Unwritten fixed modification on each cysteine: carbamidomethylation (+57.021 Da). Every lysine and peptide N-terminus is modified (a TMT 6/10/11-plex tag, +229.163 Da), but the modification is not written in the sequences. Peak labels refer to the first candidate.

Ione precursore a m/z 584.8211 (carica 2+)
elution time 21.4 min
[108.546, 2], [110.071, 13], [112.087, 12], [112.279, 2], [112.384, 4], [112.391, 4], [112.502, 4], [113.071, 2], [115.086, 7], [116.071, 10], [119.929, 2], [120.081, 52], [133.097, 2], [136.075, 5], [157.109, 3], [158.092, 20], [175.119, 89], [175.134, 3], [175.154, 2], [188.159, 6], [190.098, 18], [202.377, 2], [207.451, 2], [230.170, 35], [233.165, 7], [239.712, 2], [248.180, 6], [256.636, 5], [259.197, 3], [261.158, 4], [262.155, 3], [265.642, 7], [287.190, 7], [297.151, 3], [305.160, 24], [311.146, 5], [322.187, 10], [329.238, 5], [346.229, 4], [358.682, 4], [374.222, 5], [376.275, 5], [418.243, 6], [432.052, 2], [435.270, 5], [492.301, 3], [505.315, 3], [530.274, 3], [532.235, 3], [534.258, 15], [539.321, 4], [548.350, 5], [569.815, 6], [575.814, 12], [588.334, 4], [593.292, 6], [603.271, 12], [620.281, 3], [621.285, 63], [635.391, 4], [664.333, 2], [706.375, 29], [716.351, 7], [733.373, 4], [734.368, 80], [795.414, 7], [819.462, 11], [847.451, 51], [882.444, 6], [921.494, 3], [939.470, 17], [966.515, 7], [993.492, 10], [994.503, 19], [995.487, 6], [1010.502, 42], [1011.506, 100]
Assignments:
175.12  y1 +R
322.19  y2 +F
435.27  y3 +L
548.35  y4 +L
635.39  y5 +S
795.41  y6 +C
882.44  y7 +S
287.19  b1 +G
374.22  b2 +S
534.26  b3 +C
621.29  b4 +S
734.37  b5 +L
847.45  b6 +L
157.11  y1-H2O
158.09  y1-NH3
305.16  y2-NH3
418.24  y3-NH3
603.27  b4-H2O
716.35  b5-H2O
259.20  a1
346.23  a2
593.29  a4
706.38  a5
575.81  prec-H2O^2+
233.17  int(LF-CO)
261.16  int(LF)
112.09  R-NH3 immonium
120.08  F immonium
230.17  intact tag
Matches: {"GSCSLLFR": "99%"}
Molecular formula: C48[13C]4H86N13[15N]O14S
Monoisotopic mass: 1167.6273 Da
Mass error: +0.3 ppm
Matched intensity: 60%
Cleavages seen: 7 of 7
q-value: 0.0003
Precursor neutral mass: 1167.628 Da

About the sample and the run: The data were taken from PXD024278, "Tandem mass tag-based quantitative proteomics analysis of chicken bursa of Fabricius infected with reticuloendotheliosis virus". Sampled organism(s): Gallus gallus. The sample: strain: specific-pathogen-free chicken; material: bursa of Fabricius; fraction: 8. Proteolysis: trypsin. Setup: Q Exactive Plus, HCD.